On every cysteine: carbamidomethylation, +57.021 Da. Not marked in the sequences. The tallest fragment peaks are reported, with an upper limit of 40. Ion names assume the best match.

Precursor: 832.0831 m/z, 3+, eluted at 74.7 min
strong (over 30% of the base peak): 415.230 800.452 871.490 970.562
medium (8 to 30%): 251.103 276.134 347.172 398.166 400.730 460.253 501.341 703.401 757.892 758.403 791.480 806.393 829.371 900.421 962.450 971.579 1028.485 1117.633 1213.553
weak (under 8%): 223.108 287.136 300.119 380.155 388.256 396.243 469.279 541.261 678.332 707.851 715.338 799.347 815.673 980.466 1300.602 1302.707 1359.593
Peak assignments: 800.452 = y7 | 871.490 = y8 | 970.562 = y9 | 398.166 = internal-PN(deam)GQ | 276.134 = b2 | 400.730 = y7^2 | 1117.633 = y10 | 347.172 = b3 | 501.341 = y4 | 806.393 = b7 | 460.253 = b4 | 757.892 = y14^2 | 962.450 = b9-H2O | 703.401 = y6 | 1359.593 = b13-H2O | 300.119 = internal-SPN(deam) | 541.261 = internal-PSDIQ | 678.332 = b6 | 388.256 = y3 | 1302.707 = y12
Proposed peptides:
1. FQALSMQSSPN(deam)GQFVAPSDIQLK (95%)
Modified residues: deamidation on N11; Calculated monoisotopic mass: 2493.2210 Da; Precursor error: +2.6 ppm; Cleavages seen: 14 of 22; Protein's organism: Homo sapiens; Stretches of unproven order: F1-Q2, S5-M6, P10-N11, G12-Q13, S18-D19, Q21-K23

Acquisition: The sample was taken from Homo sapiens. Sample details: strain: U2OS; treatment: untreated; time: 0 h; extract: His10-SUMO-2 conjugate purification (denaturing). Digestion enzyme: trypsin. Precursors were fragmented using HCD.